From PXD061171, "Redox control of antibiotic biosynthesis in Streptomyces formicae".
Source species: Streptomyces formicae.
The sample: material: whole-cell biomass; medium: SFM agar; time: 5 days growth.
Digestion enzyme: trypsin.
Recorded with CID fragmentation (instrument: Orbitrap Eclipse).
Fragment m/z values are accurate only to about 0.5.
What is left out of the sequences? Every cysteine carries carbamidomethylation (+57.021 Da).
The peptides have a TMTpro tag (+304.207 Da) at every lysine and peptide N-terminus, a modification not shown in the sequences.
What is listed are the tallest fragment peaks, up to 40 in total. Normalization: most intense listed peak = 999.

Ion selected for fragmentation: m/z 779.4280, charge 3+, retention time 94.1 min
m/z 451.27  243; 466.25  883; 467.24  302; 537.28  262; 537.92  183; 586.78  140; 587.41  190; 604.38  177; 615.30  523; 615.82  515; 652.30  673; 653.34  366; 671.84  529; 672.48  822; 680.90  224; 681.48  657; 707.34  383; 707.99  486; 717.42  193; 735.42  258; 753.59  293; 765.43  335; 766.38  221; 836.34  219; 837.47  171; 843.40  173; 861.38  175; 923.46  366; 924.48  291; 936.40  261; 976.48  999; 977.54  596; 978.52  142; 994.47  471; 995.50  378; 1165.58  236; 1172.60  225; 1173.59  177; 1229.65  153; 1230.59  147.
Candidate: ALDLSGDPVGIASAIWPHGR, very strong, 99%
Modified residues: only the fixed ones
Formula: C99[13C]7H167N27[15N]2O30
Precursor error: +0.5 ppm
Intensity explained: 66%
Bonds covered: 13 of 19
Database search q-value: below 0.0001
Measured neutral mass: 2335.262 Da
Marked peaks:
m/z 451.27  243 "?"; 466.25  883 "y(4)"; 467.24  302 "y(4) iso1"; 537.28  262 "b(8)(2+)"; 537.92  183 "?"; 586.78  140 "b(9)(2+)"; 587.41  190 "?"; 604.38  177 "b(3)"; 615.30  523 "b(10)(2+)"; 615.82  515 "?"; 652.30  673 "y(5)"; 653.34  366 "y(5) iso1"; 671.84  529 "b(11)(2+)"; 672.48  822 "?"; 680.90  224 "y(13)(2+)"; 681.48  657 "?"; 707.34  383 "b(12)(2+)"; 707.99  486 "?"; 717.42  193 "b(4)"; 735.42  258 "?"; 753.59  293 "?"; 765.43  335 "y(6)"; 766.38  221 "?"; 836.34  219 "y(7)"; 837.47  171 "?"; 843.40  173 "b(15)(2+) or b(6)-H2O"; 861.38  175 "b(6)"; 923.46  366 "y(8)"; 924.48  291 "?"; 936.40  261 "b(16)(2+)"; 976.48  999 "b(7)"; 977.54  596 "b(7) iso1"; 978.52  142 "?"; 994.47  471 "y(9)"; 995.50  378 "y(9) iso1"; 1165.58  236 "?"; 1172.60  225 "b(9)"; 1173.59  177 "b(9) iso1"; 1229.65  153 "b(10)"; 1230.59  147 "b(10) iso1".